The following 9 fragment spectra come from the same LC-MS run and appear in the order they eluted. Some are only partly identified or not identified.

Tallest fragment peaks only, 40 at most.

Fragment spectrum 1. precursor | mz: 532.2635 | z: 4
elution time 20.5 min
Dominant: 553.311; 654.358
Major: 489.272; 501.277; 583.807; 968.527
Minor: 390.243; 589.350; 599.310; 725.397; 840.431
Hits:
1. FQTPSDHFPTSNLTYSKR, probability 0.90
Matched intensity: 59%
Backbone bonds with an ion: 5 of 17
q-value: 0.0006
Peak annotations: 390.243 (y(3)+ +SKR); 553.311 (y(4)+ +Y); 654.358 (y(5)+ +T); 968.527 (y(8)+ +SNL); 583.807 (y(10)++ +PT)

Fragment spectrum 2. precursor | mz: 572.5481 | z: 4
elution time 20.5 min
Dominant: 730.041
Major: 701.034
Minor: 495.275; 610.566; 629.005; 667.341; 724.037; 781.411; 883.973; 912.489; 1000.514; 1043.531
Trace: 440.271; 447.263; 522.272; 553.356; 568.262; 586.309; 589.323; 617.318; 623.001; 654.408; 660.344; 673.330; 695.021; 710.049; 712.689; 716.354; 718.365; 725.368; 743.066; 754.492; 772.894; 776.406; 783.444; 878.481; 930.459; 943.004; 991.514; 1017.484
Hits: unassigned

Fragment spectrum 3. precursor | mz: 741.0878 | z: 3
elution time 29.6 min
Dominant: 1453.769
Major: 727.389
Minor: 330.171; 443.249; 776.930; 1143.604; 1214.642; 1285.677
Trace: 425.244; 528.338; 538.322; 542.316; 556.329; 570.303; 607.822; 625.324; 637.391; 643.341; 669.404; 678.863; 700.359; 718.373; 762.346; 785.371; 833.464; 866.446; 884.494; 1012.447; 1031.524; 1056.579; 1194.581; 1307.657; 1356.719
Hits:
1. LLDTILVPAAASGDSKVFYLK, probability 0.90
Matched intensity: 86%
Backbone bonds with an ion: 9 of 20
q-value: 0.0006
Peak annotations: 669.404 (y(5)+); 1056.579 (y(9)+); 1143.604 (y(10)+ +S); 1214.642 (y(11)+ +A); 607.822 (y(11)++); 1285.677 (y(12)+ +A); 643.341 (y(12)++); 1356.719 (y(13)+ +A); 678.863 (y(13)++); 1453.769 (y(14)+ +P); 727.389 (y(14)++); 833.464 (y(16)++ +LV); 443.249 (b(4)+); 556.329 (b(5)+ +I); 776.930 (b(16)++); 718.373 (y(14)-H2O++); 425.244 (b(4)-H2O+); 538.322 (b(5)-H2O+); 528.338 (a(5)+)

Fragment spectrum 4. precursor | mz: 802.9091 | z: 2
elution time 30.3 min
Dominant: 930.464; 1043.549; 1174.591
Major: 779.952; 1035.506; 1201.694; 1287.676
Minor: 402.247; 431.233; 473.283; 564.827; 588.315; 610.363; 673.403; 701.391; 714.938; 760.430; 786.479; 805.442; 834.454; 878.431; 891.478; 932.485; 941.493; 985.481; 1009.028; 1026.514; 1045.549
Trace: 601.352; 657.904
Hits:
1. MSVLMINDIDAGLGR, probability 0.99
Matched intensity: 52%
Backbone bonds with an ion: 8 of 14
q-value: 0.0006
Peak annotations: 402.247 (y(4)+); 473.283 (y(5)+ +A); 588.315 (y(6)+ +D); 701.391 (y(7)+ +I); 930.464 (y(9)+ +ND); 1043.549 (y(10)+ +I); 1174.591 (y(11)+ +M); 1287.676 (y(12)+ +L); 431.233 (b(4)+)

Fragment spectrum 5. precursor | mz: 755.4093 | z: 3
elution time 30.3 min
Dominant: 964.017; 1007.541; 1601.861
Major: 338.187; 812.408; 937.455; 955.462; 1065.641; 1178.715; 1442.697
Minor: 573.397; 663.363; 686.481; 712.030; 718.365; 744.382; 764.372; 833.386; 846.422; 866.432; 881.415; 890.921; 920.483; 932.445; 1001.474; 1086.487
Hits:
1. LHSPEVYEMIQNHLSIILK, probability 0.90
Matched intensity: 66%
Backbone bonds with an ion: 8 of 18
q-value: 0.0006
Peak annotations: 573.397 (y(5)+); 686.481 (y(6)+ +L); 1065.641 (y(9)+ +QNH); 1178.715 (y(10)+ +I); 1601.861 (y(13)+ +YEM); 964.017 (y(16)++ +PEV); 1007.541 (y(17)++ +S); 338.187 (b(3)+ +LHS); 955.462 (b(8)+); 1086.487 (b(9)+ +M); 846.422 (b(14)++); 937.455 (b(8)-H2O+); 881.415 (b(15)-NH3++)

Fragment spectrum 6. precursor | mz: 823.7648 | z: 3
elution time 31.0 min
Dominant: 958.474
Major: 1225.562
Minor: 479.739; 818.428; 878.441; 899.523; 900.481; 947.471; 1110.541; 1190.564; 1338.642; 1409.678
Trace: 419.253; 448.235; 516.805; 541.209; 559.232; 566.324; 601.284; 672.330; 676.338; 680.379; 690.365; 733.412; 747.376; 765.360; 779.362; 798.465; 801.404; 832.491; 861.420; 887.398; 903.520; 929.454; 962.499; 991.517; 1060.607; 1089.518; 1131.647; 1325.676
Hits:
1. DIKEKLAYVALDYEQELETAK, probability 0.90
Matched intensity: 40%
Backbone bonds with an ion: 9 of 20
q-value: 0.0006
Source protein: Actin-7 (ACT7, P53492)
Peak annotations: 448.235 (y(4)+); 690.365 (y(6)+ +EL); 818.428 (y(7)+ +Q); 947.471 (y(8)+ +E); 1110.541 (y(9)+ +Y); 1225.562 (y(10)+ +D); 1338.642 (y(11)+ +L); 1409.678 (y(12)+ +A); 798.465 (b(7)+); 1060.607 (b(9)+ +YV); 1131.647 (b(10)+ +A); 566.324 (b(10)++); 680.379 (b(12)++ +LD); 801.404 (y(7)-NH3+); 929.454 (y(8)-H2O+)
Looks chimeric with: SAAEEALQSFSGVTMPNAEQPFR, 3+, precursor 823.06. Ions: 559.232 (b(6)+); 676.338 (y(5)+); 747.376 (y(6)+); 861.420 (y(7)+); 958.474 (y(8)+); 1089.518 (y(9)+); 1190.564 (y(10)+)

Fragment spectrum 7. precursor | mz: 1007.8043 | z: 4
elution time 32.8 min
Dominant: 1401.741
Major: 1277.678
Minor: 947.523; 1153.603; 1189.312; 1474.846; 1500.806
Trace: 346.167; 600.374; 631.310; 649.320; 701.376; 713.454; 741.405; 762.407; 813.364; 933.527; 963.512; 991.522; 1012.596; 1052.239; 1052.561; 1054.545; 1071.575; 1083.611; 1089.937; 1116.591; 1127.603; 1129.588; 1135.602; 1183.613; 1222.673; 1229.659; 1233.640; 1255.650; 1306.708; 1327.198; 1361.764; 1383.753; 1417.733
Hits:
1. ISYVDAILGTTLKVPTVDGEVDLKVPAGTQPSTTLVMAK, probability 0.90
Matched intensity: 71%
Backbone bonds with an ion: 10 of 38
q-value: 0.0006
Peak annotations: 947.523 (y(9)+); 1233.640 (y(12)+ +GTQ); 1401.741 (y(14)+ +PA); 701.376 (y(14)++); 1500.806 (y(15)+ +V); 1071.575 (y(21)++); 1277.678 (y(25)++); 1327.198 (y(26)++ +V); 1189.312 (y(35)+++); 649.320 (b(6)+); 762.407 (b(7)+ +I); 1474.846 (b(14)+); 1383.753 (y(14)-H2O+); 631.310 (b(6)-H2O+); 1116.591 (b(11)-H2O+); 1229.659 (b(12)-H2O+); 1135.602 (b(22)-NH3++)

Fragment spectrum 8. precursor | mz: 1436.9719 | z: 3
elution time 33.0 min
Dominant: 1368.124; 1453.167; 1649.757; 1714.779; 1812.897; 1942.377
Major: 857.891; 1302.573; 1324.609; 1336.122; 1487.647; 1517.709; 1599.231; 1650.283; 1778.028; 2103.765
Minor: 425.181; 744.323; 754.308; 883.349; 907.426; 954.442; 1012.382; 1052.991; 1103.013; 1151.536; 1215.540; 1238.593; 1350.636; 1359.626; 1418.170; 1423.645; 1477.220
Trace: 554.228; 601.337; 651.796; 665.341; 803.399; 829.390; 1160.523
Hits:
1. NFYEEAEETYQAVSSNQDVGSFVGGINASGGFSSDM(ox)KQSR, probability 0.90
Matched intensity: 51%
Backbone bonds with an ion: 17 of 39
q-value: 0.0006
Peak annotations: 665.341 (y(5)+); 954.442 (y(8)+ +SSD); 1215.540 (y(11)+ +GGF); 1302.573 (y(12)+ +S); 651.796 (y(12)++); 1487.647 (y(14)+ +NA); 744.323 (y(14)++); 829.390 (y(16)++ +GI); 1714.779 (y(17)+ +G); 857.891 (y(17)++); 907.426 (y(18)++ +V); 1052.991 (y(21)++ +GSF); 1324.609 (y(26)++); 1368.124 (y(27)++ +S); 1453.167 (y(29)++ +AV); 425.181 (b(3)+ +NFY); 554.228 (b(4)+ +E); 754.308 (b(6)+ +EA); 883.349 (b(7)+ +E); 1012.382 (b(8)+ +E); 803.399 (y(7)-CH4SO+); 1151.536 (y(23)-NH3++); 1336.122 (y(27)-CH4SO++); 1359.626 (y(27)-NH3++)

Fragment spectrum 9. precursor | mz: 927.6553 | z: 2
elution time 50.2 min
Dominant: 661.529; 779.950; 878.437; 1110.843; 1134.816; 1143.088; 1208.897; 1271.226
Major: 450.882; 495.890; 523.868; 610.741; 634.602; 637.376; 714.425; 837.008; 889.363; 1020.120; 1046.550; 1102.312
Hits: no reliable match

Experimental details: organism=Arabidopsis thaliana. Enzyme: trypsin. Instrument = Q Exactive.